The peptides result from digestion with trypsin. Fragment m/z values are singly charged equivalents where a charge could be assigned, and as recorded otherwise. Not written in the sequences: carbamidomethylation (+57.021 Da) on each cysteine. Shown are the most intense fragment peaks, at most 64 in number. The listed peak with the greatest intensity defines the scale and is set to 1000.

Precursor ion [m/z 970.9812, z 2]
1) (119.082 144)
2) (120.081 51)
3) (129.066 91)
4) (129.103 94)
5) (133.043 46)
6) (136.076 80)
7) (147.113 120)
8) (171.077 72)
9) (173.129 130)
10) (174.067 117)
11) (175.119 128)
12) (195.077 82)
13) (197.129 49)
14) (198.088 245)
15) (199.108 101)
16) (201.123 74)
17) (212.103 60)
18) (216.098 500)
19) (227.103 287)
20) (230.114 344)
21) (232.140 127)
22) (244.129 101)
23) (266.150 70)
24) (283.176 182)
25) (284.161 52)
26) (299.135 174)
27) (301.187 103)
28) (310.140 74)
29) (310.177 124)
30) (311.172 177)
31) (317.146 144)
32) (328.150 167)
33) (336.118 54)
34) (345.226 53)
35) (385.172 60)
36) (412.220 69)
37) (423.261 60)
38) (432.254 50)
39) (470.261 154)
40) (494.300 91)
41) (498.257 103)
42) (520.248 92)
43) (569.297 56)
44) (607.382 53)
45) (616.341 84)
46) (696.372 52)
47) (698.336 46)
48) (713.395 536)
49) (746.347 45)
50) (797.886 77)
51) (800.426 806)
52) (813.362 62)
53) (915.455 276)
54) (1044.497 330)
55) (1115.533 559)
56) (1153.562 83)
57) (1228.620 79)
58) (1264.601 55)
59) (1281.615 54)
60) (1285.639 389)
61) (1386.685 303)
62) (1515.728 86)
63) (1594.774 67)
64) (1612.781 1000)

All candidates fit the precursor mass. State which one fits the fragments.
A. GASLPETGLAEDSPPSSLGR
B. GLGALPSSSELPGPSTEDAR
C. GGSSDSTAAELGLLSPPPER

A, i.e. GASLPETGLAEDSPPSSLGR. b and y ions matched in the spectrum: 17 for A, 1 for B and 1 for C.

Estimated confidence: 99%
Peak annotations: 129.07 b2; 173.13 int. SL-CO; 175.12 y1; 198.09 b3-H2O; 199.11 int. PE-CO; 201.12 int. SL; 216.10 b3; 227.10 int. PE; 232.14 y2; 310.14 int. PET-H2O; 311.17 b4-H2O; 328.15 int. PET; 345.23 y3; 385.17 int. PETG; 432.25 y4; 498.26 int. PETGL; 569.30 int. PETGLA; 616.34 y6; 696.37 y7-NH3; 713.40 y7; 797.89 y16-H2O++; 800.43 y8; 915.46 y9; 1044.50 y10; 1115.53 y11; 1228.62 y12; 1285.64 y13; 1386.69 y14; 1515.73 y15; 1594.77 y16-H2O; 1612.78 y16